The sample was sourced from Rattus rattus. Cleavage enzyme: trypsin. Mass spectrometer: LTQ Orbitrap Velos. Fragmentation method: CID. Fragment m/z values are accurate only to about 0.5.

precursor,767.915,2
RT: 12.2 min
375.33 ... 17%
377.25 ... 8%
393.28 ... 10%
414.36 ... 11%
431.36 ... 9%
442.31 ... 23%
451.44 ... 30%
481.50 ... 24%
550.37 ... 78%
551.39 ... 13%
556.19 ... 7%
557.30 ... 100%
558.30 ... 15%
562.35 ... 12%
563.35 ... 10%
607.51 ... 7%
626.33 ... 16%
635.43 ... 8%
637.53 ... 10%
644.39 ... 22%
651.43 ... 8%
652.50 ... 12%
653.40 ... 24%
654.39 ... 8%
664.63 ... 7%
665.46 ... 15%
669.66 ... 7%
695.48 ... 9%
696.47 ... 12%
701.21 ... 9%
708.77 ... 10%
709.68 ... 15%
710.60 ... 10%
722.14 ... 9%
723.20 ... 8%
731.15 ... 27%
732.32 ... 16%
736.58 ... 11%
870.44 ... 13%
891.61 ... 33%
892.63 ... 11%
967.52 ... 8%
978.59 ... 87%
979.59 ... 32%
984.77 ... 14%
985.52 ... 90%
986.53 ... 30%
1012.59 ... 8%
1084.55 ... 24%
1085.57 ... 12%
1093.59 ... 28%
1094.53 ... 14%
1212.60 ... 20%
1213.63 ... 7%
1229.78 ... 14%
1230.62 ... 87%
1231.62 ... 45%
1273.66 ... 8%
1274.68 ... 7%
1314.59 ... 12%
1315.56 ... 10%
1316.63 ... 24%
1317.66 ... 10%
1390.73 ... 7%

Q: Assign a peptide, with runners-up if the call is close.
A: (itraq8)-HDSPEDVK(itraq8)
Confidence: very high

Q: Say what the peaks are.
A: 414.36 is a1, 442.31 is b1, 451.44 is y1, 550.37 is y2, 551.39 is y2 isotope, 557.30 is b2, 558.30 is b2 isotope, 626.33 is b3-H2O, 644.39 is b3, 665.46 is y3, 870.44 is b5, 891.61 is y5, 892.63 is y5 isotope, 967.52 is b6-H2O, 978.59 is y6, 979.59 is y6 isotope, 985.52 is b6, 986.53 is b6 isotope, 1084.55 is b7, 1085.57 is b7 isotope, 1093.59 is y7, 1094.53 is y7 isotope